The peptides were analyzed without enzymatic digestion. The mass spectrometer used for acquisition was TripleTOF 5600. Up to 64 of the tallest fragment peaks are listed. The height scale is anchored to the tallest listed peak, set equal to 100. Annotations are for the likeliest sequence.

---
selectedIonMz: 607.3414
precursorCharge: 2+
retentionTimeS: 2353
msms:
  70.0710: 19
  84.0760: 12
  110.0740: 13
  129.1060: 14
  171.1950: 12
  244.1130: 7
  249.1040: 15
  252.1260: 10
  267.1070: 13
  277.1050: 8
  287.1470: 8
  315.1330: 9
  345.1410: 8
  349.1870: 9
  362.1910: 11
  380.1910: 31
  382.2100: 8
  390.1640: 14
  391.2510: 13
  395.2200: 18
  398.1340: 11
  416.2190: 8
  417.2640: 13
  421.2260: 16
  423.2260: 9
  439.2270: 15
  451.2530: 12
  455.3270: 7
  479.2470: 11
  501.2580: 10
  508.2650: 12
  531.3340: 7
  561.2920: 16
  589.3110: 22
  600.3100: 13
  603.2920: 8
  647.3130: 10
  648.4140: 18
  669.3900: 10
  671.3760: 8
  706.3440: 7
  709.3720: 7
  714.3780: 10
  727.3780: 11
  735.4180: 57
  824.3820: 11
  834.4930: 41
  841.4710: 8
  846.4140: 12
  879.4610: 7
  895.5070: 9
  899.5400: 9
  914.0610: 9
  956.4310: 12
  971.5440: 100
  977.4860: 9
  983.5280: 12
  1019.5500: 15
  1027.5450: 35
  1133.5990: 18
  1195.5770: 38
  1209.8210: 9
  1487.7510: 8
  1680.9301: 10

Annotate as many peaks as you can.
508.2650 -> y3 | 735.4180 -> y5 | 834.4930 -> y6 | 971.5440 -> y7 | 380.1910 -> b3 | 531.3340 -> int VKFR | 110.0740 -> H immonium

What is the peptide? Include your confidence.
LEHVVKFRW
Confidence: very likely, 95%

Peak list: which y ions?
y3, y5, y6 and y7.

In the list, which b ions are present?
b3.

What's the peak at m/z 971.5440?
That peak, m/z 971.5440, is y7: the last 7 residues (HVVKFRW), charge 1+.

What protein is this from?
Exportin-5 (XPO5, Q9HAV4), residues 71 to 79.